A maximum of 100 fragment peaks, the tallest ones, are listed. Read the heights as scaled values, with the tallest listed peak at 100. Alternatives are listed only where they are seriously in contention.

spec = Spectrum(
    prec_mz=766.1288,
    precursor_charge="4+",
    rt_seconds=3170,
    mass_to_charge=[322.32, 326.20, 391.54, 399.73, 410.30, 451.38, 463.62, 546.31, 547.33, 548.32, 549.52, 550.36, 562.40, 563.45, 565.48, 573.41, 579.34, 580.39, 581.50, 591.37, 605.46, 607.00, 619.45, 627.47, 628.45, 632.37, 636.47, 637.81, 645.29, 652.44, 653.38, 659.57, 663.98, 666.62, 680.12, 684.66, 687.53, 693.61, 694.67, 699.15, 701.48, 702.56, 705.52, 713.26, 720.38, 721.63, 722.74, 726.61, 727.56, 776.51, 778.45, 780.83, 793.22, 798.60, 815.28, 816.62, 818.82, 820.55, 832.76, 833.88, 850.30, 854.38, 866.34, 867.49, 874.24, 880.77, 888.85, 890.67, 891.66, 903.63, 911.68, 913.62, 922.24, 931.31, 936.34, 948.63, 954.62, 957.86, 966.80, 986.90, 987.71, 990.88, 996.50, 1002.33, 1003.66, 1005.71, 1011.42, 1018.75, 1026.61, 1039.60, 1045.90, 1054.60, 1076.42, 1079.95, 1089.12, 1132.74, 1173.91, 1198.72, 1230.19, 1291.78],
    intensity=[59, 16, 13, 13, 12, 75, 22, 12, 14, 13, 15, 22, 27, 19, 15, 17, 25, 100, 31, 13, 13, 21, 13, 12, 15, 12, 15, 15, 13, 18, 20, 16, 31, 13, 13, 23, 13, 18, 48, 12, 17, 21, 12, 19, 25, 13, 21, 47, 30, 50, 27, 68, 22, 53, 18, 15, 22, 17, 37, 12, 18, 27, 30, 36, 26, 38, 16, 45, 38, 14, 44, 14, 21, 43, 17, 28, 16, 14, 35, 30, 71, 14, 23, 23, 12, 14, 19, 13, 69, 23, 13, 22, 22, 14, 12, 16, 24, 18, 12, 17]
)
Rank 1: [+304.2054]-C[+57.0215]YVALDFEQEM[+15.9949]ATAASSSSLEK[+304.2054]
Conf.: near certain
Modified residues: an iTRAQ 8-plex tag on the N-terminus, carbamidomethylation on C1, oxidation on M11 and an iTRAQ 8-plex tag on K22 | Explained intensity: 31% | Bond coverage: 13 of 21 | Observed mass: 3060.486 Da
Ions assigned: y(1) = 451.38; y(2) = 580.39; y(2) M+1 = 581.50; b(2) = 628.45; y(3) = 693.61; y(4) = 780.83; b(4) = 798.60; y(13)²⁺ = 816.62; y(5) = 867.49; y(14)²⁺ = 880.77; b(5) = 911.68; b(13)-H2O²⁺ = 931.31; y(6) = 954.62; b(14)-H2O²⁺ = 966.80; b(15)²⁺ = 1011.42; y(16)²⁺ = 1018.75; b(6) = 1026.61; b(16)²⁺ = 1054.60; y(17)²⁺ = 1076.42; y(18)²⁺ or b(18)-H2O²⁺ = 1132.74

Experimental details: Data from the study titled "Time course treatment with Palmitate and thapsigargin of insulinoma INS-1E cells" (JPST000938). The sample analysed here came from Rattus rattus. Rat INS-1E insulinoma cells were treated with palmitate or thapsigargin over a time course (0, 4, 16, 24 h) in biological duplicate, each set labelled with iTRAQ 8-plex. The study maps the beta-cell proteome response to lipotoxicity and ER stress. Experimental condition: material: INS-1E insulinoma cells; strain: INS-1E. The protease here was trypsin. Note that the data were acquired on LTQ Orbitrap Velos with CID fragmentation. Fragment m/z values are accurate only to about 0.5.